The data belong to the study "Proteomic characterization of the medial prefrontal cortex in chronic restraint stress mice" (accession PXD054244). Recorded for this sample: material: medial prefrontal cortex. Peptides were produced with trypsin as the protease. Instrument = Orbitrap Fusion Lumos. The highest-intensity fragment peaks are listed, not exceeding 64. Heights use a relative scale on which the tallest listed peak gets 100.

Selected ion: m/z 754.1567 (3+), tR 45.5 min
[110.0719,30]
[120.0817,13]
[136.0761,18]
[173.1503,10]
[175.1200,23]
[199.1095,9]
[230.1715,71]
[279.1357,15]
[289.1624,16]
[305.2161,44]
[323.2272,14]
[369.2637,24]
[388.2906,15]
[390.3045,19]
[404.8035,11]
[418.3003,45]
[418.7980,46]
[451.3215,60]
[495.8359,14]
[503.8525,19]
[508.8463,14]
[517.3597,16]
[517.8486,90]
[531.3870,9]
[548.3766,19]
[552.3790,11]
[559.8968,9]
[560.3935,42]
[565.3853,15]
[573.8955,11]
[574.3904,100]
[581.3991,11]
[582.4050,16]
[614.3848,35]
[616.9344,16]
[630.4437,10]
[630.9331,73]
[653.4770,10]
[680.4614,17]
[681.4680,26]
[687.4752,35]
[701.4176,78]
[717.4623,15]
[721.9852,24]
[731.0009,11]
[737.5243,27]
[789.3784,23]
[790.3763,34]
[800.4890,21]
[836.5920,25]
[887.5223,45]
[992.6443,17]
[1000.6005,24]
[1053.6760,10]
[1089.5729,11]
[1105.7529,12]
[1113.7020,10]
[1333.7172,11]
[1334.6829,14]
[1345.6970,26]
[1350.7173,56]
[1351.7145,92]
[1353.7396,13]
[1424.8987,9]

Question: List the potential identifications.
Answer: (+304.21)-K(+304.21)VPTIILSVSYK(+304.21) - very strong, 99%

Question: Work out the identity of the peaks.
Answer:
y1 451.3215
y2 614.3848
y3 701.4176
y4 800.4890
y5 887.5223
y6 1000.6005
b1 737.5243
b1^2 369.2637
b2 836.5920
b2^2 418.7980
b4^2 517.8486
b5^2 574.3904
b6^2 630.9331
b7^2 687.4752
b4-H2O^2 508.8463
b5-H2O^2 565.3853
b8-H2O^2 721.9852
int. PT 199.1095
imm Y 136.0761
tag ion 305.2161

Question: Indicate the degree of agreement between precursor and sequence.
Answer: Calculated m/z: 754.1535; error: +4.2 ppm.

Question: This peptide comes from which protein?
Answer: Ankyrin repeat and sterile alpha motif domain-containing protein 1B (Anks1b, Q8BIZ1), residues 1100 to 1111.

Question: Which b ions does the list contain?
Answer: b1, b2, b4, b5, b6 and b7.